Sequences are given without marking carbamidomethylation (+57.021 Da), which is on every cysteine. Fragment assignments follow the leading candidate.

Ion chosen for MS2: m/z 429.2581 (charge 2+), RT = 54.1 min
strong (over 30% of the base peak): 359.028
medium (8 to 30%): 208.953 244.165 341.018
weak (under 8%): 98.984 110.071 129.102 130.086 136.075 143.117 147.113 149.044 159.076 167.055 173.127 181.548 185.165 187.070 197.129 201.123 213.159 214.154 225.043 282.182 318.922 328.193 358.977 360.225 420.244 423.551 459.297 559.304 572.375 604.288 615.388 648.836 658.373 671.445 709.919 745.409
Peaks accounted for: 129.102 y1-H2O, 130.086 y1-NH3, 147.113 y1, 159.076 a2, 187.070 b2, 360.225 y3, 459.297 y4, 572.375 y5, 671.445 y6
Interpretation: GEVLVNVK, probable, 85%
Mods: none | Chemical formula: C38H68N10O12 | Error: -0.2 ppm | Explained intensity: 11% | Source protein: Eukaryotic translation initiation factor 3 subunit I (Eif3i, Q9QZD9) | Residues: 178-185 | Organism: Mus musculus | Measured neutral mass: 856.502 Da | Order not shown by the fragments: G1-E2, N6-V7

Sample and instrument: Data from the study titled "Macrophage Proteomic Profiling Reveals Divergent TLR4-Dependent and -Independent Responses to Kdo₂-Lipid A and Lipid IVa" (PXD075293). Sampled organism(s): Mus musculus. The sample: strain: immortalized bone-marrow-derived macrophages (iBMDM); material: cells; genotype: AOAH knockout; treatment: Pam3CSK4 priming then transfected Kdo2-lipid A (double stimulation); time: 6 h priming then 24 h transfection. The proteins underwent trypsin digestion. MS2 spectra: HCD, acquired on LTQ Orbitrap Elite.